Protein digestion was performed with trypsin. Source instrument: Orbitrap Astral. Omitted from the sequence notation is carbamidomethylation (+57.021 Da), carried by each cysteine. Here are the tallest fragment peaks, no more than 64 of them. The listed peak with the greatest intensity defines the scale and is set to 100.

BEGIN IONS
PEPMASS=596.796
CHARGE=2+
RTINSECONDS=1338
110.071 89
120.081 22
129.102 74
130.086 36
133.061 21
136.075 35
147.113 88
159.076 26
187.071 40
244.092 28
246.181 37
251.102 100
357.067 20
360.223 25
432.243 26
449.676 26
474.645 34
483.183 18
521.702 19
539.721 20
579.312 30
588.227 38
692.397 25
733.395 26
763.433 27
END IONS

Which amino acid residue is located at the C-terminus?
K, that is, lysine.

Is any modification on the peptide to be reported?
None to report.

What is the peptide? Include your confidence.
GEDQALFEGVK
Assignment confidence: almost certain, 99%
Close rivals: none found

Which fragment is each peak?
120.081: imm. F, 129.102: y1-H2O, 130.086: y1-NH3, 147.113: y1, 159.076: a2, 187.071: b2, 244.092: internal DQ, 246.181: y2, 432.243: y4, 483.183: b5-H2O, 579.312: y5, 692.397: y6, 763.433: y7